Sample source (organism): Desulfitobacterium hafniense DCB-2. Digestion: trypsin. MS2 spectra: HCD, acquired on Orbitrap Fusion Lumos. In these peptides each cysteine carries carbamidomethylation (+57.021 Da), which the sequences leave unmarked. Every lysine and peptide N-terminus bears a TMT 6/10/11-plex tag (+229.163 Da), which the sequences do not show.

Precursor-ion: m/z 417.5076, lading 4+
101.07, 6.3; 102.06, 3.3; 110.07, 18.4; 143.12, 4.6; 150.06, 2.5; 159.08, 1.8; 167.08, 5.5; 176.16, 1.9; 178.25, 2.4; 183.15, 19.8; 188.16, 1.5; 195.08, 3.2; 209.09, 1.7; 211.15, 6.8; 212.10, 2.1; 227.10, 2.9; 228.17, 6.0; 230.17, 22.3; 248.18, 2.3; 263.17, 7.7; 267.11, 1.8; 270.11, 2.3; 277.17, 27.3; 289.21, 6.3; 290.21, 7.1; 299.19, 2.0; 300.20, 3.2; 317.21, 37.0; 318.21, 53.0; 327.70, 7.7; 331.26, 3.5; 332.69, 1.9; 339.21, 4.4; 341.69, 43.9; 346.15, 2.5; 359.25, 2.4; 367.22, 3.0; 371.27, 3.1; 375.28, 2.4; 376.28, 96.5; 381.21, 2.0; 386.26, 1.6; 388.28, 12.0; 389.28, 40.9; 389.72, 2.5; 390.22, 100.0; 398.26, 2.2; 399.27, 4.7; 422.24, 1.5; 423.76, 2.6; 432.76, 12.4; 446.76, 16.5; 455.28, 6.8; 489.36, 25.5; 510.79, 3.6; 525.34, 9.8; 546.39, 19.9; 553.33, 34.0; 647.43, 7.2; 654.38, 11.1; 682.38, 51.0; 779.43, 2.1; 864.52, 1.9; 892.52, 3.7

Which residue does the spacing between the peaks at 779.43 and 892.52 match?
The gap amounts to 113.09; the matching residue is leucine or isoleucine (L/I) at residue mass 113.08.

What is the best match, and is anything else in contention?
SVHEPLQTGLK
Match probability: 99%

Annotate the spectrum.
101.07 Imm-Q, 102.06 Imm-E, 110.07 Imm-H, 159.08 int(TG), 183.15 int(PL-CO), 209.09 int(EP-H2O), 211.15 int(PL), 227.10 int(EP), 230.17 intact tag, 267.11 int(HE), 277.17 b3^2, 289.21 a1, 317.21 b1, 332.69 b4-H2O^2, 339.21 int(PLQ), 341.69 b4^2, 359.25 y1-NH3, 376.28 y1, 381.21 b5-H2O^2, 388.28 a2, 390.22 b5^2, 398.26 b2-H2O, 446.76 b6^2, 489.36 y2, 510.79 b7^2, 525.34 a3, 546.39 y3, 553.33 b3, 647.43 y4, 654.38 a4, 682.38 b4, 779.43 b5, 864.52 a6, 892.52 b6